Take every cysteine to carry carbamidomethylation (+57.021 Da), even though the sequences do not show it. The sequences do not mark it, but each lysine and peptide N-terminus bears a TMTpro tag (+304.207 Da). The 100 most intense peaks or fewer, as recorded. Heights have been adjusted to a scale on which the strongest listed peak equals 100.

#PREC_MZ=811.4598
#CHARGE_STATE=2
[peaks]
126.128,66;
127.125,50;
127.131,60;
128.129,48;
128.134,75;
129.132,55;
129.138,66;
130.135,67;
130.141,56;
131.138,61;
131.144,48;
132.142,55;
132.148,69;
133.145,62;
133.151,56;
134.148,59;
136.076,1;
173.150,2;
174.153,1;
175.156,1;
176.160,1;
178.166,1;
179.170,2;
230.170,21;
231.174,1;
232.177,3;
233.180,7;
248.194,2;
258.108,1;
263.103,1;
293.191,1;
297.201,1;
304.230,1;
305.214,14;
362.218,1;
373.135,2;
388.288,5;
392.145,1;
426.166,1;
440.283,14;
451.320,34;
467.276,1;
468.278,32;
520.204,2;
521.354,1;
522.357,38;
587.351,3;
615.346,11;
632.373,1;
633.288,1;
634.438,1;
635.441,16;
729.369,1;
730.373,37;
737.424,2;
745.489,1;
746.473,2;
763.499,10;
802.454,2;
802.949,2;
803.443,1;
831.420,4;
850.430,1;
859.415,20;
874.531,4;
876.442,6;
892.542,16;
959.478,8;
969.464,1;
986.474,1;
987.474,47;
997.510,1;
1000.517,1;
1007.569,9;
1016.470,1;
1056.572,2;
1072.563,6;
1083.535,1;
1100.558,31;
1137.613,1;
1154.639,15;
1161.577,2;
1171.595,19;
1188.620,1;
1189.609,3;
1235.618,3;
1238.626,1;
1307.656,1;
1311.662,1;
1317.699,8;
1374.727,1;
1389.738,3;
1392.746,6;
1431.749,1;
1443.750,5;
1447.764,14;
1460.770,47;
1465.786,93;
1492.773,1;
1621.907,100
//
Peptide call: YFDEQIAK
How sure: 99%
Modifications: only the fixed ones; Chemical formula: C63[13C]14H118N12[15N]4O21; Monoisotopic mass: 1620.9009 Da; Precursor error: +2.6 ppm; Share of listed intensity explained: 85%; Cleavages seen: 7 of 7; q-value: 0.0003; Protein match: D-beta-hydroxybutyrate dehydrogenase, mitochondrial (BDH1, A0A9F5JFF0); Location: 281-288; Neutral mass: 1620.905 Da
Annotation:
m/z 126.128: reporter
m/z 127.125: reporter
m/z 127.131: reporter
m/z 128.129: reporter
m/z 128.134: reporter
m/z 129.132: reporter
m/z 129.138: reporter
m/z 130.135: reporter
m/z 130.141: reporter
m/z 131.138: reporter
m/z 131.144: reporter
m/z 132.142: reporter
m/z 132.148: reporter
m/z 133.145: reporter
m/z 133.151: reporter
m/z 134.148: reporter
m/z 136.076: Imm-Y
m/z 258.108: internal-EQ
m/z 263.103: internal-FD
m/z 305.214: intact tag
m/z 373.135: internal-DEQ
m/z 392.145: internal-FDE
m/z 440.283: a1
m/z 451.320: y1
m/z 468.278: b1
m/z 520.204: internal-FDEQ
m/z 522.357: y2
m/z 587.351: a2
m/z 615.346: b2
m/z 635.441: y3
m/z 730.373: b3
m/z 745.489: y4-H2O
m/z 746.473: y4-NH3
m/z 763.499: y4
m/z 802.454: precursor-H2O^2
m/z 802.949: precursor-NH3^2
m/z 803.443: precursor-NH3^2+i
m/z 831.420: a4
m/z 859.415: b4
m/z 874.531: y5-H2O
m/z 892.542: y5
m/z 959.478: a5
m/z 969.464: b5-H2O
m/z 987.474: b5
m/z 1007.569: y6
m/z 1072.563: a6
m/z 1083.535: b6-NH3
m/z 1100.558: b6
m/z 1137.613: y7-NH3
m/z 1154.639: y7
m/z 1171.595: b7
m/z 1621.907: precursor

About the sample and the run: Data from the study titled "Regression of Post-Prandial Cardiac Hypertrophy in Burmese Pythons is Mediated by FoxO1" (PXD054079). The sample derives from Python bivittatus. Experimental condition: material: heart ventricle tissue; mixed: pooled feeding timepoints (TMT multiplex). The digesting enzyme was trypsin. For these measurements the instrument was Q Exactive HF-X. Charge deconvolution was applied to those fragments whose charge was readable.